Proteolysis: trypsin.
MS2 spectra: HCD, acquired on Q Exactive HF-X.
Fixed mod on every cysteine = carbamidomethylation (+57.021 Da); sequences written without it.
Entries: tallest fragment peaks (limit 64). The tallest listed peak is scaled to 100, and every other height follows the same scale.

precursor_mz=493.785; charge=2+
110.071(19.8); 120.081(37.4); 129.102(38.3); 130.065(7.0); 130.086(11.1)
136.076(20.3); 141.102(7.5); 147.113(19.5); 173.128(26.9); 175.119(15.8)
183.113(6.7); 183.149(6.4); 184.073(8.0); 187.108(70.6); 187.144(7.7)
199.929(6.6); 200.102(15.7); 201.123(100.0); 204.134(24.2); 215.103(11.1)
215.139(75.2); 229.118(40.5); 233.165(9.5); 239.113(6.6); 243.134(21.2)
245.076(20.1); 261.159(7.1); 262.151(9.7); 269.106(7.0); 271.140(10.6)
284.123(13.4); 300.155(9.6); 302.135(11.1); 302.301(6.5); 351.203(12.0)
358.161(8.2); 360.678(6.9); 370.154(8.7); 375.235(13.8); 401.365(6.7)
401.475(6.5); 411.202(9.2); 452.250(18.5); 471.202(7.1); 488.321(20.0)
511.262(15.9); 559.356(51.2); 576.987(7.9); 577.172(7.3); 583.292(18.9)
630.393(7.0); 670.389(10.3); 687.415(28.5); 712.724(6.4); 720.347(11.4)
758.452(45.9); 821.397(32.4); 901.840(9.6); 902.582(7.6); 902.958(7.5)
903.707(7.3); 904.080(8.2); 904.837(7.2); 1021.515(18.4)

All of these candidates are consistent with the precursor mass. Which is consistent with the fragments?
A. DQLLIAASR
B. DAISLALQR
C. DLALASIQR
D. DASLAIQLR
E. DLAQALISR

E fits best.

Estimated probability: 99%
Peaks accounted for: y1 = 175.119; y2 = 262.151; y3 = 375.235; y4 = 488.321; y5 = 559.356; y6 = 687.415; y7 = 758.452; b2 = 229.118; b3 = 300.155; y6-NH3 = 670.389; a2 = 201.123; int. AQA = 271.140
Further peaks fit a co-eluting peptide: LEDVSITHMTFGK, 3+, precursor 493.25. Ions: y1 = 147.113; y2 = 204.134; b2 = 243.134; y3 = 351.203; b3 = 358.161; y4 = 452.250; y5 = 583.292; y6 = 720.347; y7 = 821.397; y9 = 1021.515